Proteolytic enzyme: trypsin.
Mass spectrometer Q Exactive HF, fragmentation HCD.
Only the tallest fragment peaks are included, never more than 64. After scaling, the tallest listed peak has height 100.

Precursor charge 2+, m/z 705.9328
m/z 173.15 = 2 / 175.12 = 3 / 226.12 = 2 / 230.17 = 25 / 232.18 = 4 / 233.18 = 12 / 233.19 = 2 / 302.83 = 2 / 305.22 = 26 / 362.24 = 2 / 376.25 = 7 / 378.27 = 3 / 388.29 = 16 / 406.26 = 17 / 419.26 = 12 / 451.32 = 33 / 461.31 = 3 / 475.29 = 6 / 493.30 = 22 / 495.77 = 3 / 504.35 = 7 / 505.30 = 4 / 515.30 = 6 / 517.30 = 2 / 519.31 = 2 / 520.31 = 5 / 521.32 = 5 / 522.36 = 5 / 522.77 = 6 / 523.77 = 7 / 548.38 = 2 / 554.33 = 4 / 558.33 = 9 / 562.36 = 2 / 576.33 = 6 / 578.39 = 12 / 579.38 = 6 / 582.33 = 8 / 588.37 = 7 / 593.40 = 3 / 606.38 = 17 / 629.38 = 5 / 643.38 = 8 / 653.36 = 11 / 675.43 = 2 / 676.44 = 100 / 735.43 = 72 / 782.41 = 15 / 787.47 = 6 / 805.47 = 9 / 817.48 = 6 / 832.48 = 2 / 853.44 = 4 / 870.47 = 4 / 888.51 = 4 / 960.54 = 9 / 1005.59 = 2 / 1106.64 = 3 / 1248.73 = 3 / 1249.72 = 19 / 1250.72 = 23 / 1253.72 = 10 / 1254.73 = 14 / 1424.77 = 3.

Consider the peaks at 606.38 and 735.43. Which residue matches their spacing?
The match is glutamate (E): gap 129.05, residue mass 129.04.

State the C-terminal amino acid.
Lysine (K).

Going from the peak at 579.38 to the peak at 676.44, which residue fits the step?
The spacing of 97.06 matches proline (P), whose residue mass is 97.05.

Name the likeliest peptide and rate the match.
[TMTpro]-TSLEPQK[TMTpro]
Probability: 0.99

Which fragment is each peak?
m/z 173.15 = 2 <?> / 175.12 = 3 <?> / 226.12 = 2 <internal PQ> / 230.17 = 25 <?> / 232.18 = 4 <?> / 233.18 = 12 <?> / 233.19 = 2 <?> / 302.83 = 2 <?> / 305.22 = 26 <intact tag> / 362.24 = 2 <?> / 376.25 = 7 <?> / 378.27 = 3 <a(1)> / 388.29 = 16 <?> / 406.26 = 17 <b(1)> / 419.26 = 12 <?> / 451.32 = 33 <y(1)> / 461.31 = 3 <?> / 475.29 = 6 <b(2)-H2O> / 493.30 = 22 <b(2)> / 495.77 = 3 <?> / 504.35 = 7 <?> / 505.30 = 4 <?> / 515.30 = 6 <?> / 517.30 = 2 <?> / 519.31 = 2 <?> / 520.31 = 5 <?> / 521.32 = 5 <?> / 522.36 = 5 <?> / 522.77 = 6 <?> / 523.77 = 7 <?> / 548.38 = 2 <?> / 554.33 = 4 <?> / 558.33 = 9 <?> / 562.36 = 2 <y(2)-NH3> / 576.33 = 6 <?> / 578.39 = 12 <a(3)> / 579.38 = 6 <y(2)> / 582.33 = 8 <?> / 588.37 = 7 <b(3)-H2O> / 593.40 = 3 <?> / 606.38 = 17 <b(3)> / 629.38 = 5 <?> / 643.38 = 8 <?> / 653.36 = 11 <?> / 675.43 = 2 <?> / 676.44 = 100 <y(3)> / 735.43 = 72 <b(4)> / 782.41 = 15 <?> / 787.47 = 6 <y(4)-H2O> / 805.47 = 9 <y(4)> / 817.48 = 6 <?> / 832.48 = 2 <b(5)> / 853.44 = 4 <?> / 870.47 = 4 <?> / 888.51 = 4 <?> / 960.54 = 9 <b(6)> / 1005.59 = 2 <y(6)> / 1106.64 = 3 <?> / 1248.73 = 3 <?> / 1249.72 = 19 <?> / 1250.72 = 23 <?> / 1253.72 = 10 <?> / 1254.73 = 14 <?> / 1424.77 = 3 <?>.

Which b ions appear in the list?
b1, b2, b3, b4, b5 and b6.